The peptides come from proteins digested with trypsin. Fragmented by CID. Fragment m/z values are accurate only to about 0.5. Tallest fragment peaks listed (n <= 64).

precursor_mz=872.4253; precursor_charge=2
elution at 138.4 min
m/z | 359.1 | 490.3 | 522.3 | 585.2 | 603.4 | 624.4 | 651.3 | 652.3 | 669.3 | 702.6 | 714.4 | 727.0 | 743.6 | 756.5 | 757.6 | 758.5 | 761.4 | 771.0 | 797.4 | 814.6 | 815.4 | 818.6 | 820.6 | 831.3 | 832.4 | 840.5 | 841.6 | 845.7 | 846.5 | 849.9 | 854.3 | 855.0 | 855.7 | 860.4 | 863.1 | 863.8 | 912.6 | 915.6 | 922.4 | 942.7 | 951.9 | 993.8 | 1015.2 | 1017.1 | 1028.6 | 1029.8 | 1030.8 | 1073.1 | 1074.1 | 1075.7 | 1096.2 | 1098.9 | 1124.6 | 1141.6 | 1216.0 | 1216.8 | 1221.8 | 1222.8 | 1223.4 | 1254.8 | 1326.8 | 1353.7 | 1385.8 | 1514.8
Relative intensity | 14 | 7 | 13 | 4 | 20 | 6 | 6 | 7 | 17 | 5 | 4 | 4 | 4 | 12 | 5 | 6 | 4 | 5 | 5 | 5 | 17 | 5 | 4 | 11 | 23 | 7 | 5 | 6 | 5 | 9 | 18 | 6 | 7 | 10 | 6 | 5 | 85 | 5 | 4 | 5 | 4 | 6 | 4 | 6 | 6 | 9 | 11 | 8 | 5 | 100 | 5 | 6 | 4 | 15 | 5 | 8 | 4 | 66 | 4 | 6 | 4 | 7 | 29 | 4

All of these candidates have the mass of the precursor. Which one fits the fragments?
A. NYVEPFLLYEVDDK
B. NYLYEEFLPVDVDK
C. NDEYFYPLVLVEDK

(C)

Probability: 99%
Explained peaks: y9 = 1075.7, y8 = 912.6, y10 = 1222.8, y11 = 1385.8, b6 = 832.4, y5 = 603.4, b5 = 669.3, b9 = 1141.6, b3 = 359.1, b4 = 522.3, b5-NH3 = 652.3, y4 = 490.3, b11 = 1353.7, b10 = 1254.8, b5-H2O = 651.3, y6 = 702.6, b9-NH3 = 1124.6, y12 = 1514.8